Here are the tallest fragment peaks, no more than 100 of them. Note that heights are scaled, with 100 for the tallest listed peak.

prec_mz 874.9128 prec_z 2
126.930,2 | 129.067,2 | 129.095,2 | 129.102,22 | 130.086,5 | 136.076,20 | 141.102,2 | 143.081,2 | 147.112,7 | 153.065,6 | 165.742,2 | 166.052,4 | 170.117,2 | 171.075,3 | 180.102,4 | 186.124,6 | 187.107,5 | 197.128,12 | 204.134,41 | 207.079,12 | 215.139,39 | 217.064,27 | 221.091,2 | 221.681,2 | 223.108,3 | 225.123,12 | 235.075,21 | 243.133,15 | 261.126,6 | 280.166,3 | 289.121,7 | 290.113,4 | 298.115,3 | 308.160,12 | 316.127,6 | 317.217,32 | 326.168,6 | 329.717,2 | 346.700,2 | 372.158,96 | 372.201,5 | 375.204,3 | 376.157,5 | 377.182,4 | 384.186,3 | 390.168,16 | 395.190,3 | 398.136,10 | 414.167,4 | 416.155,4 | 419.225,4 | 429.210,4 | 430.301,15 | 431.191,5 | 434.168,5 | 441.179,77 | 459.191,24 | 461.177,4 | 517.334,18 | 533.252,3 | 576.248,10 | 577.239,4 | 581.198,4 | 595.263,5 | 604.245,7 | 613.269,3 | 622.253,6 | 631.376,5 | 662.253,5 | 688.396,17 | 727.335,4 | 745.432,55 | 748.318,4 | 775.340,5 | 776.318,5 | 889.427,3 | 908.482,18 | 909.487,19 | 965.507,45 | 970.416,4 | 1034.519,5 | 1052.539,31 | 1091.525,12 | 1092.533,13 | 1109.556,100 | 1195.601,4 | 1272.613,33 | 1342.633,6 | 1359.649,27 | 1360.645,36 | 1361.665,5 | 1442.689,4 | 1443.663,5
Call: EIM(+15.99)SYGSGYGGNSLLGK
ID confidence: 0.99
Calculated monoisotopic mass: 1747.8087 Da
Precursor error: +1.3 ppm
Share of listed intensity explained: 70%
Backbone bonds with an ion: 14 of 16
Precursor neutral mass: 1747.811 Da
Residues the ladder does not order: E1-I2, Y9-G10
Ion assignments: 129.102 (y1-H2O) | 130.086 (y1-NH3) | 136.076 (imm(Y)) | 147.112 (y1) | 186.124 (y2-H2O) | 187.107 (y2-NH3) | 204.134 (y2) | 207.079 (M(+15.99)S-CO internal) | 215.139 (a2) | 217.064 (M(+15.99)S-H2O internal) | 221.091 (YG internal) | 225.123 (b2-H2O) | 235.075 (M(+15.99)S internal) | 243.133 (b2) | 261.126 (IM(+15.99) internal) | 316.127 (GGNS internal) | 317.217 (y3) | 326.168 (b3-CH4SO) | 372.158 (b3-H2O) | 390.168 (b3) | 398.136 (M(+15.99)SY internal) | 430.301 (y4) | 459.191 (b4-H2O) | 517.334 (y5) | 622.253 (b5-H2O) | 631.376 (y6) | 688.396 (y7) | 908.482 (y9) | 909.487 (y9 13C) | 965.507 (y10) | 1034.519 (y11-H2O) | 1052.539 (y11) | 1092.533 (y12-NH3) | 1109.556 (y12) | 1272.613 (y13) | 1342.633 (y14-NH3) | 1359.649 (y14) | 1360.645 (y14 13C) | 1442.689 (y15-CH4SO)

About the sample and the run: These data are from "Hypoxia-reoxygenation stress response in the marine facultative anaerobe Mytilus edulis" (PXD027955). The specimen is from Mytilus edulis. Experimental condition: material: digestive gland mitochondria; extract: phosphoprotein enrichment; treatment: hypoxia-reoxygenation (10 min anoxia, 15 min reoxygenation). Proteolysis was carried out with trypsin. Instrument used: Q Exactive.